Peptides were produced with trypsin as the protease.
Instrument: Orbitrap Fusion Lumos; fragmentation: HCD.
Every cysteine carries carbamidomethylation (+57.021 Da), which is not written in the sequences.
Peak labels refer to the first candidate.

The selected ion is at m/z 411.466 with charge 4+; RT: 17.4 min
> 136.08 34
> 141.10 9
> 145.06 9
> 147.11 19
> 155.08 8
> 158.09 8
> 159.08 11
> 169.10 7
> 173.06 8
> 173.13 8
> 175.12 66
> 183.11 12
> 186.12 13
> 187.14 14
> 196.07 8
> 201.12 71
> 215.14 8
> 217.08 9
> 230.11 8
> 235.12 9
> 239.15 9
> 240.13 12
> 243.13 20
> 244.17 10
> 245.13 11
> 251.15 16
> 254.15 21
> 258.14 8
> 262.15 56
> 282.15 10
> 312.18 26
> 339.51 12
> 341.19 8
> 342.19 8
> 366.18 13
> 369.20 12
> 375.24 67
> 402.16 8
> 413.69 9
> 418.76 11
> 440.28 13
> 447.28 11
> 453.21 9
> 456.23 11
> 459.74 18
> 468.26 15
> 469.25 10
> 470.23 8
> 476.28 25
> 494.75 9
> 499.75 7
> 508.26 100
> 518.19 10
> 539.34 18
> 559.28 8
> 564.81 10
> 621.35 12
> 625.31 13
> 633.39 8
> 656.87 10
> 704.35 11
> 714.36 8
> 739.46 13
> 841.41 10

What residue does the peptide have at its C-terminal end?
Arginine (R)

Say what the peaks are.
- y1, 175.12
- y2, 312.18
- y5, 625.31
- y7^2+, 459.74
- y8^2+, 508.26
- y9^2+, 564.81
- y10^2+, 621.35
- y11^2+, 656.87
- b2, 173.06
- b5, 402.16
- y1-NH3, 158.09
- y8-NH3^2+, 499.75
- a2, 145.06
- int SAA, 230.11
- int RPS, 341.19
- int PHRPSE, 704.35

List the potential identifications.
{"DGSAALIPHRPSEHR": 0.99}

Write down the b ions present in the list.
b2 and b5.

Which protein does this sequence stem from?
Ankyrin repeat domain-containing protein SOWAHB (Sowahb, Q8BZW2), residues 540 to 554.

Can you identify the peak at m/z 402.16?
m/z 402.16 represents b5, namely the first 5 residues (DGSAA), charge 1+.

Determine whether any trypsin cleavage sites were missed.
None were missed.